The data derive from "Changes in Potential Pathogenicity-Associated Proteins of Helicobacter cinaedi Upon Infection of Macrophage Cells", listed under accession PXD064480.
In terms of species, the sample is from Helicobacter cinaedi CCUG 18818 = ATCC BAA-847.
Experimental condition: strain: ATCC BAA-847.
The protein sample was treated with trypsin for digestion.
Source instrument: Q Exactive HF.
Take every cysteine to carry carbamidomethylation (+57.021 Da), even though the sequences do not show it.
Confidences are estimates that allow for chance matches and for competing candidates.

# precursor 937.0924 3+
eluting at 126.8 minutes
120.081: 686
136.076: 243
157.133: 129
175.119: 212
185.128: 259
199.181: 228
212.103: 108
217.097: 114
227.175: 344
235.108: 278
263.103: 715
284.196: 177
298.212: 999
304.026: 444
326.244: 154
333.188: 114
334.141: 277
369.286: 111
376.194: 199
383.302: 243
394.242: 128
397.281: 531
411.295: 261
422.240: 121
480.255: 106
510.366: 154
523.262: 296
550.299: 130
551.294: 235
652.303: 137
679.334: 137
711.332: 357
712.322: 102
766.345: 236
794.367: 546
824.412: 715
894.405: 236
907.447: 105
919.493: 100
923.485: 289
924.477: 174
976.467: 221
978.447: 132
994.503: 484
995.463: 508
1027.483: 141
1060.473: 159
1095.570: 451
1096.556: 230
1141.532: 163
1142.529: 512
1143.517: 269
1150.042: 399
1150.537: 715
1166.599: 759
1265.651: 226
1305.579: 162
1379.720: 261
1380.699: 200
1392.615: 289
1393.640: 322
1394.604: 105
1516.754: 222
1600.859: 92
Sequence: FDASSALCYM[Oxidation]MHNVATAVLCAFGTR (confidence 50%); alternatively FDASSALCYMM[Oxidation]HNVATAVLCAFGTR (confidence 50%)
From protein: Acyl-CoA dehydrogenase (HCBAA847_0506, A0AAI8QGJ6) | Protein's organism: Helicobacter cinaedi | Observed mass: 2808.255 Da
Peak identities, taking the likeliest candidate: 1166.60: y11 | 263.10: b2 | 824.41: y7 | 120.08: immonium F | 1142.53: y20-H2O²⁺ | 994.50: y9 | 1095.57: y10 | 711.33: y6 | 923.49: y8 | 235.11: a2 | 334.14: b3 | 1379.72: y13 | 136.08: immonium Y | 551.29: y5 | 1265.65: y12 | 1516.75: y14 | 175.12: y1 | 284.20: int AVL | 333.19: y3 | 480.26: y4